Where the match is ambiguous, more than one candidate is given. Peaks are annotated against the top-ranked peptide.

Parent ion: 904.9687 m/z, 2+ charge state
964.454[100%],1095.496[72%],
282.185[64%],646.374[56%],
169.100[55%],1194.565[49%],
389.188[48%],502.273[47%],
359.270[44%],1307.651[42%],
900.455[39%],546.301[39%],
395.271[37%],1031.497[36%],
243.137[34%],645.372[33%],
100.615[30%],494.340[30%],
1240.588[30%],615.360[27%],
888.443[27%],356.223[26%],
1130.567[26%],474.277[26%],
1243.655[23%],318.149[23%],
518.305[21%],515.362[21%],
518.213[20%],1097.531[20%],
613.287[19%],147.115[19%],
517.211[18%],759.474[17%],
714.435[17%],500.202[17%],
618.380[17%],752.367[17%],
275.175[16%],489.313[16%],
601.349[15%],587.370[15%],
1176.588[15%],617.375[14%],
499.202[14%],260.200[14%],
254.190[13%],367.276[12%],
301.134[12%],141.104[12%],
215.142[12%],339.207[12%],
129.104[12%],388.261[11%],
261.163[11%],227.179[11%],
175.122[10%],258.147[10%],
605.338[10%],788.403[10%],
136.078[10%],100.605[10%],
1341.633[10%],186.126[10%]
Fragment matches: y1 at 175.122, y6 at 752.367, y8 at 964.454, y9 at 1095.496, y10 at 1194.565, y11 at 1307.651, b3 at 318.149, b4 at 389.188, b5 at 502.273, b6 at 615.360, b7 at 714.435, y8-CH4SO at 900.455, y9-CH4SO at 1031.497, y10-CH4SO at 1130.567, y11-CH4SO at 1243.655, a5 at 474.277, internal PAI at 282.185, internal PAIL at 395.271, internal PAILV at 494.340, imm(Y) at 136.078
Best match: GYPAILVMPDTM(+15.99)SIER (confidence 90%)
Molecular formula: C79H129N19O25S2; Calculated mass: 1807.8848 Da; Protein match: Cysteine synthase (cysK, A0AAW8R609); Residues: 88-103; Species: Carnobacterium divergens; Measured neutral mass: 1807.923 Da; Stretches of unproven order: G1-P3, P9-D10, T11-E15

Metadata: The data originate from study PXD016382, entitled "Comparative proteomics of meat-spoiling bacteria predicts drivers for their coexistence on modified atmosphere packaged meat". Recorded for this sample: material: bacterial cells; medium: meat simulation medium; time: exponential growth phase. The peptides come from proteins digested with trypsin. Mass spectrometer: Q Exactive HF-X. Fragmentation method: HCD.